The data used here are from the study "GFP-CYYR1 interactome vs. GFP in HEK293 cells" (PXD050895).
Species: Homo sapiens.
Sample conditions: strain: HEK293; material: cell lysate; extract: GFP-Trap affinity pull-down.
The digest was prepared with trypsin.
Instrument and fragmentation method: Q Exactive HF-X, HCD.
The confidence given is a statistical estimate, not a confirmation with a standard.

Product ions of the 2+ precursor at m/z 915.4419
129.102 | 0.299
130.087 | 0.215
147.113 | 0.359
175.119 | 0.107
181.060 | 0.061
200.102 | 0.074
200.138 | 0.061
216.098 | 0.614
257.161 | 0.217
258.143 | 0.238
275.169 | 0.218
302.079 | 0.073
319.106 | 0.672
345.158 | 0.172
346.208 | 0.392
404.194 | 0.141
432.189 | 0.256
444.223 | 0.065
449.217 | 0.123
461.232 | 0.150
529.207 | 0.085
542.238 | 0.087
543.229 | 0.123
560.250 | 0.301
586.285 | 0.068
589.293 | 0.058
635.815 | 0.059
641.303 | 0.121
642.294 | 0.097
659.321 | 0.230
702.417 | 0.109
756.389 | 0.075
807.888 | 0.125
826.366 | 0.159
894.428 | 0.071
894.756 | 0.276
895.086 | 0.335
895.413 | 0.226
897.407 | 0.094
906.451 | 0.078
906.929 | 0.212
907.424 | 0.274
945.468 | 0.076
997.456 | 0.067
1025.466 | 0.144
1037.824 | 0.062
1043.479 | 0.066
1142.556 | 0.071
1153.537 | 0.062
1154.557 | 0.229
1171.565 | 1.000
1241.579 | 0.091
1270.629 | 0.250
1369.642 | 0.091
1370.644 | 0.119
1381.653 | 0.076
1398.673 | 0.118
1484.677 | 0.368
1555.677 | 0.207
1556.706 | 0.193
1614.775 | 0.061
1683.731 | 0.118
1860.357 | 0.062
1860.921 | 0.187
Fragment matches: 147.11 -> y1; 275.17 -> y2; 346.21 -> y3; 461.23 -> y4; 589.29 -> y5; 945.47 -> y8; 1171.57 -> y10; 586.29 -> y10 2+; 1270.63 -> y11; 635.82 -> y11 2+; 1398.67 -> y12; 756.39 -> y13 2+; 1614.78 -> y14; 807.89 -> y14 2+; 216.10 -> b2; 319.11 -> b3; 432.19 -> b4; 560.25 -> b5; 659.32 -> b6; 1241.58 -> b11; 1369.64 -> b12; 1484.68 -> b13; 1555.68 -> b14; 1683.73 -> b15; 129.10 -> y1-H2O; 130.09 -> y1-NH3; 257.16 -> y2-H2O; 258.14 -> y2-NH3; 1154.56 -> y10-NH3; 1381.65 -> y12-NH3; 302.08 -> b3-NH3; 542.24 -> b5-H2O; 543.23 -> b5-NH3; 641.30 -> b6-H2O; 642.29 -> b6-NH3; 1153.54 -> b10-NH3; 404.19 -> a4; 906.45 -> prec-H2O 2+; 906.93 -> prec-NH3 2+; 200.10 -> int. AQ; 345.16 -> int. QCL; 444.22 -> int. CLQV; 907.42 -> prec-NH3 2+ M+1; 1370.64 -> b12 M+1
Plausible peptides:
#1 SQCLQVPEREAQDAQK | 99%
Molecular formula: C74H124N24O28S
Theoretical neutral mass: 1828.8738 Da
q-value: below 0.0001
Protein: Programmed cell death protein 2-like (PDCD2L, Q9BRP1)
Position in protein: 98-113
Precursor neutral mass: 1828.869 Da
Residues whose order the peaks leave open: S1-Q2, P7-E8, R9-A11